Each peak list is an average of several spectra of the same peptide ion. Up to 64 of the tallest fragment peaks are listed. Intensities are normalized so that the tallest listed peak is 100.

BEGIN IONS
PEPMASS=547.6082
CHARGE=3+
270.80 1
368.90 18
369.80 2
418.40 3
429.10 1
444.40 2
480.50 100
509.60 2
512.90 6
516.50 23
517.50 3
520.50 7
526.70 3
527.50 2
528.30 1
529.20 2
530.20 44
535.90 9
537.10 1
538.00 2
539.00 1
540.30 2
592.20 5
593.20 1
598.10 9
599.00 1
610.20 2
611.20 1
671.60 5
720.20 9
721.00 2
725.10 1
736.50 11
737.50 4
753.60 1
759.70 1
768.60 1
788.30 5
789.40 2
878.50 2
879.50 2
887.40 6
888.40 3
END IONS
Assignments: 736.50 y6, 368.90 y6^2+, 418.40 y7^2+ +V, 516.50 y9^2+ +PV, 598.10 y10^2+ +Y, 671.60 y11^2+ +M(+15.99), 720.20 y12^2+ +P, 480.50 y12^3+, 610.20 b5, 592.20 b5-H2O, 788.30 b7-H2O, 887.40 b8-H2O, 593.20 b5-H2O 13C, 611.20 b5 13C, 737.50 y6 13C, 789.40 b7-H2O 13C, 888.40 b8-H2O 13C
ID: DSPM(+15.99)YPVVPVHLDR
Posterior probability: 99%
Modified residues: oxidation on M4; Monoisotopic mass: 1639.8028 Da; Order not shown by the fragments: D1-S2, P6-V7, P9-R14

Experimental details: The sample was obtained from Rattus norvegicus. Ions fragmented via CID. Expect fragment mass errors of up to 0.5 m/z.